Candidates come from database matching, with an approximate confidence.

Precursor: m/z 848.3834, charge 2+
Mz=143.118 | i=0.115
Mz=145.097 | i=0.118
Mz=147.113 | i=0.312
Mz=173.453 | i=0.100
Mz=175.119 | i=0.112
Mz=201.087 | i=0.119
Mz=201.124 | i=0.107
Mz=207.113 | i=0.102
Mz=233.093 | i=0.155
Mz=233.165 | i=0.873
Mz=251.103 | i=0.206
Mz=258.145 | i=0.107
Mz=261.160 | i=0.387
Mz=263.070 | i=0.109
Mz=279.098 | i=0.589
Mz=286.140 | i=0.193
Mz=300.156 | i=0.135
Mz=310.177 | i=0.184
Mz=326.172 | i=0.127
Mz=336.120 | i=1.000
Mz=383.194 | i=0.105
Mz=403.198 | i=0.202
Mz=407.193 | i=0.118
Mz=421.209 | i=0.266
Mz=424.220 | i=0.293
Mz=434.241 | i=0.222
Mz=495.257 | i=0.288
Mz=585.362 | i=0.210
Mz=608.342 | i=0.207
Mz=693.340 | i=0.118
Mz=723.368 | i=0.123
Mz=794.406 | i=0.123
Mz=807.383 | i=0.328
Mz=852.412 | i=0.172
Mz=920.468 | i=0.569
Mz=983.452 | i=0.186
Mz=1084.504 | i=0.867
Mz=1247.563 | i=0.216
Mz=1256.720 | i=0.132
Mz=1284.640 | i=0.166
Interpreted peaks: 147.113 y1 +K, 310.177 y2 +Y, 424.220 y3 +N, 495.257 y4 +A, 608.342 y5 +L, 723.368 y6 +D, 852.412 y7 +E, 983.452 y8 +M, 1084.504 y9 +T, 1247.563 y10 +Y, 279.098 b2 +YD, 336.120 b3 +G, 407.193 y3-NH3, 251.103 a2, 286.140 internal DGL, 300.156 internal DLA
Putative peptide: YDGLYTMEDLANYK - almost certain, 99%
Chemical formula: C76H110N16O26S
Calculated mass: 1694.7498 Da
Precursor error: +1.4 ppm
Cleavages seen: 12 of 13
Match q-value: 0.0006
From protein: Glutathione hydrolase proenzyme (ggt, D5REI2)
Protein's organism: Fusobacterium nucleatum

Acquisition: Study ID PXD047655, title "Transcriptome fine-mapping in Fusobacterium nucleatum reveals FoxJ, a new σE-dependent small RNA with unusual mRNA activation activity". This sample is of Fusobacterium nucleatum subsp. nucleatum ATCC 23726 origin. Recorded for this sample: strain: ATCC 23726; material: cells; genome: NZ_CP028109.1. Peptides were produced with trypsin as the protease. Precursors were fragmented using HCD; instrument: Orbitrap Fusion.